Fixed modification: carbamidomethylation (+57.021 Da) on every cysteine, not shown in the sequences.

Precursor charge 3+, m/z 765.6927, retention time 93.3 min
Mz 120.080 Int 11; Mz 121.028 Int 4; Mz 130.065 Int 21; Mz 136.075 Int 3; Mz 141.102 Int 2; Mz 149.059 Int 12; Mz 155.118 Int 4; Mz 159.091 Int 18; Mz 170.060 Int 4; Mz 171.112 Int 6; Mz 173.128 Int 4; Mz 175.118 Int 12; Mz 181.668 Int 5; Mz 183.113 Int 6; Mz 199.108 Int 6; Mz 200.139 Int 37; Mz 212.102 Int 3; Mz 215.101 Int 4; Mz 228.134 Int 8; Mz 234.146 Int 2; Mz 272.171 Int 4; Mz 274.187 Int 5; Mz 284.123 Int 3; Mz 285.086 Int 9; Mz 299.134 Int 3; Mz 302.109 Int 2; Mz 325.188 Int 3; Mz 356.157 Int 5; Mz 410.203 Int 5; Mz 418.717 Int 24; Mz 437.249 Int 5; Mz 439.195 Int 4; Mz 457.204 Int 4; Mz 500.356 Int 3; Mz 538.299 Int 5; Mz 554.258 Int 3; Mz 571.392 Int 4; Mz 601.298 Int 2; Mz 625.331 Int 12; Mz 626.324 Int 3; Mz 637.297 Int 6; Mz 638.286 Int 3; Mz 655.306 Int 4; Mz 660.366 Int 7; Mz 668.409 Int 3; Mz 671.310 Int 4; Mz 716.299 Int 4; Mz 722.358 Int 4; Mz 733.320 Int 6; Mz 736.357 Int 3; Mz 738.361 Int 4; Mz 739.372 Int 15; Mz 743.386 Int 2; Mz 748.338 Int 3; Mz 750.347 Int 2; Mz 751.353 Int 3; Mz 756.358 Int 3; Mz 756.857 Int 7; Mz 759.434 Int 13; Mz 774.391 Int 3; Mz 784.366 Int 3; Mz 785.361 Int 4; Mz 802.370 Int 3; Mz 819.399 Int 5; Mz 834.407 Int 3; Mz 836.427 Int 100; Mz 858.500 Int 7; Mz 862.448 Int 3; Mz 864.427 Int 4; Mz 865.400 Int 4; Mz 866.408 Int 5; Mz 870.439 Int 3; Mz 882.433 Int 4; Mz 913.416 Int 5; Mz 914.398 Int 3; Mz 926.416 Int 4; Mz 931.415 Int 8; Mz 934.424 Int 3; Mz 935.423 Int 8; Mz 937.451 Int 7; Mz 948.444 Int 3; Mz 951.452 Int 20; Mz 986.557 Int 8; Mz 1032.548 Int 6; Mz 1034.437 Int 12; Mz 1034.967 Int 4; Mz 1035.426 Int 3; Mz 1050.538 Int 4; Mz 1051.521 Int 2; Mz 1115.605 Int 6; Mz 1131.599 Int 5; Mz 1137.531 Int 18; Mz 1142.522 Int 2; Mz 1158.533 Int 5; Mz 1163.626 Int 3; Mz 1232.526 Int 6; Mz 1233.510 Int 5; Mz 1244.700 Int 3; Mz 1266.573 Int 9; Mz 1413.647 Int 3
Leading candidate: NLPTPSGNTFEWDPNSTYVR
Estimated confidence: 99%
Elemental formula: C102H147N27O34
Share of listed intensity explained: 55%
Bonds covered: 14 of 19
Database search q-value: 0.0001
Protein match: Aconitate hydratase A (acn, O53166)
Location: 667-686
Organism: Mycobacterium tuberculosis
Observed mass: 2294.056 Da
Residues whose order the peaks leave open: N1-L2, P5-T9
Fragment matches:
m/z 175.118: y1
m/z 274.187: y2
m/z 437.249: y3
m/z 538.299: y4
m/z 625.331: y5
m/z 739.372: y6
m/z 836.427: y7
m/z 418.717: y7(2+)
m/z 951.452: y8
m/z 1137.531: y9
m/z 1266.573: y10
m/z 1413.647: y11
m/z 935.423: y16(2+)
m/z 228.134: b2
m/z 325.188: b3
m/z 882.433: b9
m/z 1158.533: b11
m/z 819.399: y7-NH3
m/z 410.203: y7-NH3(2+)
m/z 934.424: y8-NH3
m/z 926.416: y16-H2O(2+)
m/z 864.427: b9-H2O
m/z 865.400: b9-NH3
m/z 200.139: a2
m/z 171.112: int(PT-CO)
m/z 199.108: int(PT)
m/z 212.102: int(PN)
m/z 299.134: int(PNS)
m/z 356.157: int(PSGN)
m/z 457.204: int(PSGNT)
m/z 554.258: int(PTPSGN)
m/z 120.080: imm(F)
m/z 136.075: imm(Y)
m/z 159.091: imm(W)

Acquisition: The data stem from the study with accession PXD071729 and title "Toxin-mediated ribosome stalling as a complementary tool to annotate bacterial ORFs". Organism(s): Mycobacterium tuberculosis H37Rv. Proteolysis was carried out with trypsin. MS used: Orbitrap Eclipse.